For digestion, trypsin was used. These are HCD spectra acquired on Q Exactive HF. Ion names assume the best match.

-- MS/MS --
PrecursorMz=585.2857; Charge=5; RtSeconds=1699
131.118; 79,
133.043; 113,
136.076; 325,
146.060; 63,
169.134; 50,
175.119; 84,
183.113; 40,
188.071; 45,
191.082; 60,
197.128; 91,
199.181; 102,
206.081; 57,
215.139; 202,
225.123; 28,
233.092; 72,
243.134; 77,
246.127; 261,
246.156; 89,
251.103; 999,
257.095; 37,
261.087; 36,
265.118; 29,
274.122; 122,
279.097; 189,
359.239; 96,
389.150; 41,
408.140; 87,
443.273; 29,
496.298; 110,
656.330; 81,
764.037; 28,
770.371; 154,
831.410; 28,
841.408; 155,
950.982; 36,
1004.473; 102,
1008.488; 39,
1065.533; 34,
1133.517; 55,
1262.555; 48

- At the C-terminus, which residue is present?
  Arginine [R].

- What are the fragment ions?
  175.119: y1, 246.156: y2, 359.239: y3, 496.298: y4, 656.330: y5, 770.371: y6, 841.408: y7, 1004.473: y8, 1133.517: y9, 1262.555: y10, 950.982: y16++, 1008.488: y17++, 279.097: b2, 408.140: b3, 261.087: b2-H2O, 251.103: a2, 169.134: PV-CO internal, 197.128: PV internal, 215.139: EL-CO internal, 225.123: EL-H2O internal, 243.134: EL internal, 246.127: LC[+57.0215]-CO internal, 274.122: LC[+57.0215] internal, 389.150: C[+57.0215]LD internal, 443.273: GTRK internal, 133.043: imm(C(cam)), 136.076: imm(Y)

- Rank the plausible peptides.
  DYELLC[+57.0215]LDGTRKPVEEYANC[+57.0215]HLAR - 99%

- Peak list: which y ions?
  y1, y2, y3, y4, y5, y6, y7, y8, y9, y10, y16 and y17.

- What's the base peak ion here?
  m/z 251.103 is assigned as a2, that is, the first 2 residues (DY), charge 1+, minus CO.

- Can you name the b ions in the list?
  b2 and b3.